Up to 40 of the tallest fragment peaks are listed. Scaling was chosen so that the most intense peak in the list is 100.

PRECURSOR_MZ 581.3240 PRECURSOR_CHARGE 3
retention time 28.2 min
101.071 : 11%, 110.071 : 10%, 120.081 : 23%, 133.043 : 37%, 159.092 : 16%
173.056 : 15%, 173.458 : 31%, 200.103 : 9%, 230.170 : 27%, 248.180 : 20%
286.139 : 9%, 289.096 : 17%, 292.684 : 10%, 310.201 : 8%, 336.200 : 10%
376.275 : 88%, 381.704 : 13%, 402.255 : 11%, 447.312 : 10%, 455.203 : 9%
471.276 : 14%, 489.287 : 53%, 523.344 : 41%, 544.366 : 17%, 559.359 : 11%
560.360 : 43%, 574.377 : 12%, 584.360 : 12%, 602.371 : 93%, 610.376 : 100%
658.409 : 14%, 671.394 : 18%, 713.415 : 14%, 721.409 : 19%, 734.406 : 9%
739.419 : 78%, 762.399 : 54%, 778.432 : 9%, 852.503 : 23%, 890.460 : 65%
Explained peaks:
imm(Q)	101.071
imm(F)	120.081
imm(C(cam))	133.043
intact tag	230.170
int C[Carbamidomethyl]Q	289.096
y1	376.275
b2	402.255
b3-H2O	471.276
b3	489.287
y2	523.344
a4	574.377
b4-H2O	584.360
b4	602.371
y3	610.376
y4-H2O	721.409
a5	734.406
y4	739.419
b5	762.399
y5	852.503
b6	890.460
Peptide call: [TMT6plex]-TASLC[Carbamidomethyl]QLESFK[TMT6plex] [99%]
Modified residues: a TMT 6/10/11-plex tag on the N-terminus, carbamidomethylation on C5 and a TMT 6/10/11-plex tag on K11
Chemical formula: C71[13C]8H130N16[15N]2O23S
Theoretical neutral mass: 1740.9486 Da
Matched intensity: 73%
Backbone bonds with an ion: 9 of 10
Protein match: Tumor protein p63-regulated gene 1-like protein (TPRG1L, Q5T0D9)
Protein positions: 203-213
Residues whose order the peaks leave open: T1-A2

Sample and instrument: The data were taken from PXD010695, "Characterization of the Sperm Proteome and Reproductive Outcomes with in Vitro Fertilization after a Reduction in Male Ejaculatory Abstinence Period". Organism(s): Homo sapiens. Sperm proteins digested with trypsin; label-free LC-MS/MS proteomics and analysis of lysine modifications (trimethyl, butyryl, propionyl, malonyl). Experimental condition: material: sperm from semen; clinical group: normal. Cleaved with trypsin. The instrument in this experiment was Orbitrap Fusion; ions were fragmented by HCD.